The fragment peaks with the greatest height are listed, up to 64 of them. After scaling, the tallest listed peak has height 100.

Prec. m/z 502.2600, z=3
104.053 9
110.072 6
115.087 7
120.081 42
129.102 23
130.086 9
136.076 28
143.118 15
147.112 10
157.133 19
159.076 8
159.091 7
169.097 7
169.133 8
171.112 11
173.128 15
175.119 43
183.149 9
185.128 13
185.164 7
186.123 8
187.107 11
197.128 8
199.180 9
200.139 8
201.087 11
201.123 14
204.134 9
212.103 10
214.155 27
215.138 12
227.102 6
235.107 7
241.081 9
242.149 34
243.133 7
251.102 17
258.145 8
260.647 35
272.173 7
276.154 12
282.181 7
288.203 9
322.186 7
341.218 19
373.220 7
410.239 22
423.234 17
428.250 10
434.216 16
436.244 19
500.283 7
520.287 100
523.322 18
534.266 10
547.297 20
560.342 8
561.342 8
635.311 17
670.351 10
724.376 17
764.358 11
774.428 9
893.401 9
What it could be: {"[+57.0215]-ALVSLAEEDPTFR": 0.75}
Neutral mass: 1503.758 Da
Ion assignments: y1 175.119, y2 322.186, y3 423.234, y4 520.287, y4(2+) 260.647, y5 635.311, y6 764.358, y7 893.401, b2 242.149, b3 341.218, b4 428.250, b4-H2O 410.239, b5-H2O 523.322, a2 214.155, int(LA-CO) 157.133, int(VS-H2O) 169.097, int(SL-CO) 173.128, int(LA) 185.128, int(VS) 187.107, int(AE) 201.087, int(SL) 201.123, immonium F 120.081

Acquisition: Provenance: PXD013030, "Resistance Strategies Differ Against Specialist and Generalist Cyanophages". Conditions of this sample: organism: Synechococcus; treatment: cyanophage infection. Digestion was done with trypsin. Tandem mass spectra were obtained on Q Exactive by means of HCD fragmentation.